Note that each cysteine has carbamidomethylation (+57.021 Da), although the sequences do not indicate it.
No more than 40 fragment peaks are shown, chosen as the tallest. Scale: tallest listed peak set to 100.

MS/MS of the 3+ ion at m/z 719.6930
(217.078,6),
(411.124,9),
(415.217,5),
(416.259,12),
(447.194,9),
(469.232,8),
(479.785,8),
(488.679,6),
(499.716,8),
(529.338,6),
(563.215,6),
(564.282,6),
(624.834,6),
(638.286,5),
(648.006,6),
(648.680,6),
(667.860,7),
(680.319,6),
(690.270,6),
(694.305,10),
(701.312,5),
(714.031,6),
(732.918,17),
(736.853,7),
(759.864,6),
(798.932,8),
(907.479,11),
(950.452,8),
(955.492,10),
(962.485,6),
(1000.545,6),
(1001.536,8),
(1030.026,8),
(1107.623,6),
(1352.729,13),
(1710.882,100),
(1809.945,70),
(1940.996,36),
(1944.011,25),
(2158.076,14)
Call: TN[Deamidated]MVDMITHLDDLQLIQR [fair, 65%]; other [speculative, 35%]
Observed mass: 2156.057 Da
Identified fragments: 416.259 y(3) +IQR, 529.338 y(4) +L, 1000.545 y(8), 732.918 y(12) 2+, 1710.882 y(14) +DM, 1809.945 y(15) +V, 1940.996 y(16) +M, 217.078 b(2) +TN[Deamidated], 447.194 b(4) +MV, 694.305 b(12) 2+, 667.860 y(11)-NH3 2+, 962.485 y(16)-NH3 2+, 714.031 precursor-NH3 3+

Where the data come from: This sample is of Mus musculus origin. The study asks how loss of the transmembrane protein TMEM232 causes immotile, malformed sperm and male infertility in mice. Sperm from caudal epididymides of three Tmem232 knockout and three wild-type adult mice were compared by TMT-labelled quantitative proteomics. Experimental condition: material: sperm from caudal epididymis; time: 8 weeks old; multiplexed genotypes: Tmem232 knockout and wild type. Digestion: trypsin. These spectra were measured on timsTOF Pro. Fragment peaks have been charge-reduced to 1+ wherever their charge could be determined.